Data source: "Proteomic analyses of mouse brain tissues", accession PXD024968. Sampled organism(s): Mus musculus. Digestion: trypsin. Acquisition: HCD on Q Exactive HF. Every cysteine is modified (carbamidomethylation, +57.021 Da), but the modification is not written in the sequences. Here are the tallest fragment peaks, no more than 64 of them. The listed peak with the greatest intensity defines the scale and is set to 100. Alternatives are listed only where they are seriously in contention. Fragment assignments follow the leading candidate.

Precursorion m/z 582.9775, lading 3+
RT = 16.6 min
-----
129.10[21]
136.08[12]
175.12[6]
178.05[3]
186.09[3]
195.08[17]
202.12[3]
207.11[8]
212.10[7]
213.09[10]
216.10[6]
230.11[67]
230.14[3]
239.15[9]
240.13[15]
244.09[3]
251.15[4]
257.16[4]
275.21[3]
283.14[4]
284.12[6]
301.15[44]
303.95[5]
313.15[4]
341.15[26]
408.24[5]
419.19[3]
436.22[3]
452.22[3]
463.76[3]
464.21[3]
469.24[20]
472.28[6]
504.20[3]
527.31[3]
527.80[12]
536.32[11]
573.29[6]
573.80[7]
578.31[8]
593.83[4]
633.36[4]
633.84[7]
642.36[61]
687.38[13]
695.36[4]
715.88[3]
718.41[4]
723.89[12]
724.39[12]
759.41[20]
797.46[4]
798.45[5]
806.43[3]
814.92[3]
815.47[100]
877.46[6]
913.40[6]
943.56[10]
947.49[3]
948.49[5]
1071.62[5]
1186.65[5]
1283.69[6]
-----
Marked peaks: 815.47 y8, 230.11 b2, 642.36 y12^2, 301.15 b3, 341.15 internal-PDQ, 129.10 y1-H2O, 759.41 y14^2, 469.24 internal-PDQK, 724.39 y13^2 iso1, 723.89 y13^2, 136.08 immonium Y, 527.80 y10-NH3^2, 536.32 y10^2, 943.56 y9, 213.09 b2-NH3, 212.10 b2-H2O, 633.84 y12-NH3^2, 284.12 b3-NH3, 216.10 internal-DQ-CO, 472.28 y9^2, 1283.69 y12, 408.24 y8^2, 1071.62 y10, 798.45 y8-NH3, 1186.65 y11, 718.41 y7, 593.83 y11^2, 283.14 b3-H2O, 797.46 y8-H2O, 257.16 internal-QK, 633.36 y12-H2O^2, 436.22 a4, 814.92 y15-NH3^2, 464.21 b4, 527.31 y10-H2O^2, 202.12 a2, 244.09 internal-DQ
Call: TQAYPDQKPGTSGLRK, 0.99
Modified residues: none; Molecular formula: C75H123N23O25; Precursor mass error: +2.6 ppm; Explained intensity: 78%; Backbone bonds with an ion: 8 of 15; Taxon: Mus musculus; Observed mass: 1745.911 Da; Order taken from the database: T1-Q2, G10-K16